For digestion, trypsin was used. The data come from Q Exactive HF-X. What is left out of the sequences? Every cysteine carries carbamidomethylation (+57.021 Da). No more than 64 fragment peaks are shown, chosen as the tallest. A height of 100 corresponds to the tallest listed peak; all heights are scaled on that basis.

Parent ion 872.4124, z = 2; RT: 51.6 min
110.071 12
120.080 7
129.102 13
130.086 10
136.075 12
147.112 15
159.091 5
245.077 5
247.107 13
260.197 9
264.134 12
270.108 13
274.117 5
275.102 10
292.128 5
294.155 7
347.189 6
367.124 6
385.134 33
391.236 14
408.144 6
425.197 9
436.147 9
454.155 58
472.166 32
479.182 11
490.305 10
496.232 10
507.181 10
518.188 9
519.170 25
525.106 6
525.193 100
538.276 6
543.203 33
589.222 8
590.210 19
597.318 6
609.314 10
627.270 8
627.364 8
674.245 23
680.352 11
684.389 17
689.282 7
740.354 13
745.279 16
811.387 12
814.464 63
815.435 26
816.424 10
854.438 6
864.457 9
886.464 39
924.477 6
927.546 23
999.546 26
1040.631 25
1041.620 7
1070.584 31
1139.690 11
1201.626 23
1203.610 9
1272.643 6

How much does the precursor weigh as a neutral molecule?
First m/z − 1.00728, then × 2: 1742.810 Da.

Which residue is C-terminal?
Lysine (K)

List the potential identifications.
(-17.03)-QGTDSAMALAMGHVMLK - confident, 99%

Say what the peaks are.
- imm H, 110.07
- y(1)-H2O, 129.10
- y(1)-NH3, 130.09
- y(1), 147.11
- y(2), 260.20
- b(3), 270.11
- int. GHV, 294.16
- b(4)-H2O, 367.12
- b(4), 385.13
- y(3), 391.24
- int. MGHV, 425.20
- b(5)-H2O, 454.16
- b(5), 472.17
- y(4), 490.31
- b(6)-H2O, 525.19
- b(6), 543.20
- y(5), 627.36
- b(7), 674.25
- y(13)²⁺, 680.35
- y(6), 684.39
- b(8), 745.28
- y(8), 886.46
- y(9), 999.55
- y(10), 1070.58
- y(11), 1201.63

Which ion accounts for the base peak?
m/z 525.193 is assigned as b(6)-H2O, that is, the first 6 residues (QGTDSA), charge 1+ after loss of water.

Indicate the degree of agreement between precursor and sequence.
The calculated value is m/z 872.4150, and the resulting error is -2.9 ppm.

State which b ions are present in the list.
b3, b4, b5, b6, b7 and b8.